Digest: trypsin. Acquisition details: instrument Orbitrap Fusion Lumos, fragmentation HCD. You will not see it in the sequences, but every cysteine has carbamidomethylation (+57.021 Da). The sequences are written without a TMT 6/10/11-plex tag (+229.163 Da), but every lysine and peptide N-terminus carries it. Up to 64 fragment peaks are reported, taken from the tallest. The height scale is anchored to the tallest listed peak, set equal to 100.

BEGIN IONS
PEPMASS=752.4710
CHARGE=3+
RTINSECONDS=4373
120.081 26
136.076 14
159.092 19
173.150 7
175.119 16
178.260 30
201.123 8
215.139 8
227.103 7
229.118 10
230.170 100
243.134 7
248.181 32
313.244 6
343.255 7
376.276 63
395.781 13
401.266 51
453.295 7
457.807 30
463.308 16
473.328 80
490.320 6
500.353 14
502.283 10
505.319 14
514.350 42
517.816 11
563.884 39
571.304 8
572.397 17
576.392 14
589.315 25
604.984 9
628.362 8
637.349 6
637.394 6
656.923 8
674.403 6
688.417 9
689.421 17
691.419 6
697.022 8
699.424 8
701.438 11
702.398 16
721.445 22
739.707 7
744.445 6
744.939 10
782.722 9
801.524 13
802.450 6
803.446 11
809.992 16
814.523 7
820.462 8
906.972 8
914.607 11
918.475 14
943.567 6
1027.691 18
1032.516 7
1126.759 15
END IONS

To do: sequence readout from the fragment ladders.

The precursor ion at m/z 752.4710 carries charge 3+, so its neutral mass is 2254.391 Da.

y series from the C-terminal end, starting value H2O + H+ (19.018):
y1 376.276: +357.258 = K(+229.16)
y2 473.328: +97.052 = P
y3 572.397: +99.069 = V
y4 701.438: +129.041 = E
y5 814.523: +113.085 = L/I
y6 943.567: +129.044 = E
Final y -> MH+: 1311.83 = unidentified residues

Series: b; read from: N-terminus; start: a proton (1.007):
b? 801.524: +800.517 = unidentified residues
b? 914.607: +113.083 = L/I
b? 1027.691: +113.084 = L/I
b? 1126.759: +99.068 = V

Given the precursor mass, the b ion at 1126.759 and the y ion at 943.567 break bonds that are 186.08 apart: W

So far the sequence reads <gap 800.517>LLVWELEVPK, with masses in place of the unread parts. L stands for leucine or isoleucine, which have the same mass.

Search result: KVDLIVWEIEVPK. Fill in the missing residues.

- (tmt)-K(tmt)VD: calculated 800.516, observed 800.517
Whole peptide: calculated 2254.391 Da, measured 2254.391.

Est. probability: 0.99
Peak annotations: 159.092 [imm. W] | 201.123 [int(DL-CO)] | 215.139 [int(EI-CO)] | 229.118 [int(DL)] | 230.170 [whole tag] | 243.134 [int(EI)] | 376.276 [y1] | 401.266 [b3 2+] | 457.807 [b4 2+] | 473.328 [y2] | 514.350 [b5 2+] | 563.884 [b6 2+] | 572.397 [y3] | 656.923 [b7 2+] | 701.438 [y4] | 721.445 [b8 2+] | 801.524 [b3] | 814.523 [y5] | 914.607 [b4] | 943.567 [y6] | 1027.691 [b5] | 1126.759 [b6]